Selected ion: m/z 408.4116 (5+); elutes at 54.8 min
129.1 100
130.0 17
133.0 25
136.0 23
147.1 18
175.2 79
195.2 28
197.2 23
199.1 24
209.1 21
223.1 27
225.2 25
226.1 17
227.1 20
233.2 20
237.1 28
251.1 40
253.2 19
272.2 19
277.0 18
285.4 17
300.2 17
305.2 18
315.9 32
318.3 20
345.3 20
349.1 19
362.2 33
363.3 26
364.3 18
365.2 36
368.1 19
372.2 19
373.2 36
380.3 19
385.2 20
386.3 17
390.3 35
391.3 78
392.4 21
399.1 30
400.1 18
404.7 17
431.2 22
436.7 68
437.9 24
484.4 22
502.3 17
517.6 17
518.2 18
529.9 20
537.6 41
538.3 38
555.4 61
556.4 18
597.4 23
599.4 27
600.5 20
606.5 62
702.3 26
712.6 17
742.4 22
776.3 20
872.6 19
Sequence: LIKDQNDHSDLEEGIRR
Match probability: 99%
Molecular formula: C84H140N28O31 | Calculated monoisotopic mass: 2037.0239 Da | Precursor mass error: -1.1 ppm | Matched intensity: 24% | Cleavages seen: 7 of 16 | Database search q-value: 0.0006 | Precursor neutral mass: 2037.022 Da | Order not shown by the fragments: K3-D7, S9-D10, L11-E12, G14-R16
Annotation: 175.2: y(1), 199.1: a(2), 209.1: b(2)-H2O, 227.1: b(2), 251.1: y(4)²⁺, 315.9: y(5)²⁺, 436.7: y(7)²⁺, 537.6: y(9)²⁺, 606.5: y(10)²⁺, 742.4: y(6)-NH3, 872.6: y(7)

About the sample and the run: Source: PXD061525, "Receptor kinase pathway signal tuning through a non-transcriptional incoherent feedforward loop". Source species: Arabidopsis thaliana. The sample: treatment: CLE45 peptide; material: roots; dose: 20 nM; time: 3 h treatment; extract: anti-GFP immunoprecipitate, gel lane 15-250 kDa. Digest: trypsin. Instrument for these spectra: Orbitrap Fusion. The fragment scans are low resolution (about ±0.5 m/z).